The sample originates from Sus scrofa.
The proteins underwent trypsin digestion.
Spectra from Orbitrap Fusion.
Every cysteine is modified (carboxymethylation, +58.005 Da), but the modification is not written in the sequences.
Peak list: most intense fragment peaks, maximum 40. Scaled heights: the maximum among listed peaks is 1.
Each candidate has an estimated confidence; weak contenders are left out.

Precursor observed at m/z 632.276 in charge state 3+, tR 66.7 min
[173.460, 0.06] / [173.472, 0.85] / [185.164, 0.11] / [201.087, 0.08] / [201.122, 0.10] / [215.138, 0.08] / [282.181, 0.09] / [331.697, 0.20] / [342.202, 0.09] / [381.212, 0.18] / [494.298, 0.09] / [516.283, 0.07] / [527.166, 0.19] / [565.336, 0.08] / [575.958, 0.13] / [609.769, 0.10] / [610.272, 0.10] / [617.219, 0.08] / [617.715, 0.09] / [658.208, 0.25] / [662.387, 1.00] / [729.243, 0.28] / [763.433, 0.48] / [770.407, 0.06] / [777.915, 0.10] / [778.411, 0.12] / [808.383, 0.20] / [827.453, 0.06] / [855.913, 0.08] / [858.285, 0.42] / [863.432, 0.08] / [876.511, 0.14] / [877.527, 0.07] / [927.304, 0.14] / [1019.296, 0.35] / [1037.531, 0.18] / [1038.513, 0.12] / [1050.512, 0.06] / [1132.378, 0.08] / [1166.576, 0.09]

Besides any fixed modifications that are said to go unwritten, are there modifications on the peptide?
No modification to report.

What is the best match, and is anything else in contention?
HNNCMAECLTPAIYAK
How sure: very high

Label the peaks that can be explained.
201.087 is int AE | 201.122 is y2-NH3 | 215.138 is int LT | 282.181 is int PAI | 331.697 is y6(2+) | 381.212 is y3 | 494.298 is y4 | 516.283 is int PAIYA | 527.166 is b4 | 565.336 is y5 | 617.219 is b10(2+) | 617.715 is b10(2+) M+1 | 658.208 is b5 | 662.387 is y6 | 729.243 is b6 | 763.433 is y7 | 858.285 is b7 | 876.511 is y8 | 1019.296 is b8 | 1037.531 is y9 | 1132.378 is b9 | 1166.576 is y10